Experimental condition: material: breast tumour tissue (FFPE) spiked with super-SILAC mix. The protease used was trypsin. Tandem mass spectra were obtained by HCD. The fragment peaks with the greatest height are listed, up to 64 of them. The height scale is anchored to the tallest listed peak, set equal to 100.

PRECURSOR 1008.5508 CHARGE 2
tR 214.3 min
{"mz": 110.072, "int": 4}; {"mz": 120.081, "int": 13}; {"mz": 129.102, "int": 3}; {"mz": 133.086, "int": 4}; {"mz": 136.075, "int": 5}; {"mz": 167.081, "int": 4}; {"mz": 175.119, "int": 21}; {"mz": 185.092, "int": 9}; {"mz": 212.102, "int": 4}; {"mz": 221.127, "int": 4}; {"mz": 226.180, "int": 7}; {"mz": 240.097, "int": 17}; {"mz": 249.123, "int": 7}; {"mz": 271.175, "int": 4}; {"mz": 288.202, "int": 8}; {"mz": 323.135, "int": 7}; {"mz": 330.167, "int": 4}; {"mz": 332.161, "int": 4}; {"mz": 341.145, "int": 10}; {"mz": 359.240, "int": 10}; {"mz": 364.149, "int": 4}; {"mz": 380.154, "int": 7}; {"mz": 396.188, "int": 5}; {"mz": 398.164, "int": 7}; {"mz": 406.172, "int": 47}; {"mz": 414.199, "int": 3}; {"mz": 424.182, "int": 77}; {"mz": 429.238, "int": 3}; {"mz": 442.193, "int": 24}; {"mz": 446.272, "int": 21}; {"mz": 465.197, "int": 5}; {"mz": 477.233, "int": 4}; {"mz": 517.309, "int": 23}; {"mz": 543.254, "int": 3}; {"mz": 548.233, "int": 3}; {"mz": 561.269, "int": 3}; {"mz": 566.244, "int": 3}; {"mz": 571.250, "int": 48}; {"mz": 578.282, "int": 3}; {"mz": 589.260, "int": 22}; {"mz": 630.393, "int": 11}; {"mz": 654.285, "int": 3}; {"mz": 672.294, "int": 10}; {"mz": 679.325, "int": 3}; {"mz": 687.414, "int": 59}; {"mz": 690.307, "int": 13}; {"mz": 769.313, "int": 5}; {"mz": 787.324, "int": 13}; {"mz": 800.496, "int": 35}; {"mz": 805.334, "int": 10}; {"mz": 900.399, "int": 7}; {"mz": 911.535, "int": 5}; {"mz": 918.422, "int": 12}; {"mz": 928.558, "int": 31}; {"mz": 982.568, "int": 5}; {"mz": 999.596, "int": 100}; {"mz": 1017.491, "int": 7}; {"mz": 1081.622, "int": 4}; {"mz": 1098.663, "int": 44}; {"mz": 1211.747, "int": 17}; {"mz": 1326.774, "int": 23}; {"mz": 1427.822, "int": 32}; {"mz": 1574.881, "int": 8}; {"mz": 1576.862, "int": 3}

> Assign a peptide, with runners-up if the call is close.
* (-17.03)-QQTTFTDLVAQLGLASALR - very strong, 99%

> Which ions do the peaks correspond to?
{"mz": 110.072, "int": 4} n/a; {"mz": 120.081, "int": 13} Imm-F; {"mz": 129.102, "int": 3} n/a; {"mz": 133.086, "int": 4} n/a; {"mz": 136.075, "int": 5} n/a; {"mz": 167.081, "int": 4} n/a; {"mz": 175.119, "int": 21} y1; {"mz": 185.092, "int": 9} n/a; {"mz": 212.102, "int": 4} a2; {"mz": 221.127, "int": 4} int. TF-28; {"mz": 226.180, "int": 7} n/a; {"mz": 240.097, "int": 17} b2; {"mz": 249.123, "int": 7} int. TF; {"mz": 271.175, "int": 4} y2-17; {"mz": 288.202, "int": 8} y2; {"mz": 323.135, "int": 7} b3-18; {"mz": 330.167, "int": 4} int. TDL; {"mz": 332.161, "int": 4} n/a; {"mz": 341.145, "int": 10} b3; {"mz": 359.240, "int": 10} y3; {"mz": 364.149, "int": 4} int. FTD; {"mz": 380.154, "int": 7} n/a; {"mz": 396.188, "int": 5} n/a; {"mz": 398.164, "int": 7} n/a; {"mz": 406.172, "int": 47} n/a; {"mz": 414.199, "int": 3} a4; {"mz": 424.182, "int": 77} b4-18; {"mz": 429.238, "int": 3} n/a; {"mz": 442.193, "int": 24} b4; {"mz": 446.272, "int": 21} y4; {"mz": 465.197, "int": 5} int. TFTD; {"mz": 477.233, "int": 4} int. FTDL; {"mz": 517.309, "int": 23} y5; {"mz": 543.254, "int": 3} n/a; {"mz": 548.233, "int": 3} n/a; {"mz": 561.269, "int": 3} a5; {"mz": 566.244, "int": 3} n/a; {"mz": 571.250, "int": 48} b5-18; {"mz": 578.282, "int": 3} n/a; {"mz": 589.260, "int": 22} b5; {"mz": 630.393, "int": 11} y6; {"mz": 654.285, "int": 3} n/a; {"mz": 672.294, "int": 10} b6-18; {"mz": 679.325, "int": 3} n/a; {"mz": 687.414, "int": 59} y7; {"mz": 690.307, "int": 13} b6; {"mz": 769.313, "int": 5} n/a; {"mz": 787.324, "int": 13} b7-18; {"mz": 800.496, "int": 35} y8; {"mz": 805.334, "int": 10} b7; {"mz": 900.399, "int": 7} n/a; {"mz": 911.535, "int": 5} y9-17; {"mz": 918.422, "int": 12} b8; {"mz": 928.558, "int": 31} y9; {"mz": 982.568, "int": 5} y10-17; {"mz": 999.596, "int": 100} y10; {"mz": 1017.491, "int": 7} b9; {"mz": 1081.622, "int": 4} n/a; {"mz": 1098.663, "int": 44} y11; {"mz": 1211.747, "int": 17} y12; {"mz": 1326.774, "int": 23} y13; {"mz": 1427.822, "int": 32} y14; {"mz": 1574.881, "int": 8} y15; {"mz": 1576.862, "int": 3} n/a